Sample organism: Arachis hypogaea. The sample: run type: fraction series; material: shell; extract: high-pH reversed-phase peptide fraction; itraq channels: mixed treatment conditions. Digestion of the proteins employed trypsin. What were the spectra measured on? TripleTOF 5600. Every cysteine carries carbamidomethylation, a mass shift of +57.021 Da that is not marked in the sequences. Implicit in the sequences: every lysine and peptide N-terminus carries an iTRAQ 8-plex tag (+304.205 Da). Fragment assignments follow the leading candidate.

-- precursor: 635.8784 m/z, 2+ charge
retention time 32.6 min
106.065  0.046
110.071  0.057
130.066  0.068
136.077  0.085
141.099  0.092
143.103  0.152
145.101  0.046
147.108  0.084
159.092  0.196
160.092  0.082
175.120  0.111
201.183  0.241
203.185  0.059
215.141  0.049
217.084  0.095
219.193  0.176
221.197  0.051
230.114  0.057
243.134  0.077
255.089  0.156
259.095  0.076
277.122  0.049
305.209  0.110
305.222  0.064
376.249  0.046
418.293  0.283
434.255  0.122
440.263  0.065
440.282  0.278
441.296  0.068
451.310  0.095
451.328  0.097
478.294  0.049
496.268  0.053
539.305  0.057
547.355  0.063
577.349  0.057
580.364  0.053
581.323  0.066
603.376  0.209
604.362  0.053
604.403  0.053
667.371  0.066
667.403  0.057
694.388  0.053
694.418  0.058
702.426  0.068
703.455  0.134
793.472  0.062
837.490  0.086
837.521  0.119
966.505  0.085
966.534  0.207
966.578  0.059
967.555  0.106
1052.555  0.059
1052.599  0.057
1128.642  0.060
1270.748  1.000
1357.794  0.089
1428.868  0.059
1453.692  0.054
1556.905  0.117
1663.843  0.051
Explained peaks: y(1) +R (175.120) | y(5) (577.349) | y(7) +FI (837.490) | b(1) +E (434.255) | b(2) +F (581.323) | b(3) +I (694.418) | b(4) +V (793.472) | precursor (1270.748)
Ranked matches:
1. EFIVFVGR 0.90
Chemical formula: C54[13C]7H95N14[15N]O14
Monoisotopic mass: 1269.7388 Da
Precursor error: +2.7 ppm
Matched intensity: 23%
Bonds covered: 5 of 7
Source protein: Longin domain-containing protein (Ahy_A03g014561, A0A445DY11)
Taxon: Arachis hypogaea
Precursor neutral mass: 1269.742 Da